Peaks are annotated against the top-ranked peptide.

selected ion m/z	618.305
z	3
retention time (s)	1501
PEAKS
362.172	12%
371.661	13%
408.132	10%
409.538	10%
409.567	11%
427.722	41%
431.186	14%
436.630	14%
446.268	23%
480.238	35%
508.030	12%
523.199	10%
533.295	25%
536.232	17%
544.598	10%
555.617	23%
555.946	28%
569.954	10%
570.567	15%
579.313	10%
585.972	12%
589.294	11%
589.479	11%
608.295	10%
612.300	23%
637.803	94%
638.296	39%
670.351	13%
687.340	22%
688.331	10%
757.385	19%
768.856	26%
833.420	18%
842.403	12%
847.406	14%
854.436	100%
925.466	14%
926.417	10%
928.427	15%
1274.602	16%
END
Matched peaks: y4 = 446.268, y5 = 533.295, y6 = 670.351, y7 = 757.385, y8 = 854.436, y8²⁺ = 427.722, y9 = 925.466, y12 = 1274.602, y12²⁺ = 637.803, y13²⁺ = 687.340, y14²⁺ = 768.856, y16³⁺ = 589.294, b4 = 480.238, b5 = 579.313, b8 = 928.427, precursor-H2O³⁺ = 612.300
Candidate sequences: {"STKYVFDSAPSHSISAR": "confident, 99%"}
Formula: C81H125N23O27 | Monoisotopic mass: 1851.9115 Da | Measured neutral mass: 1851.893 Da

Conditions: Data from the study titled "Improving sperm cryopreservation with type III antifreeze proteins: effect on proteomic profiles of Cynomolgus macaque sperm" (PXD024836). Sample conditions: organism: Macaca fascicularis; material: sperm. The digesting enzyme was trypsin. Instrument: timsTOF Pro.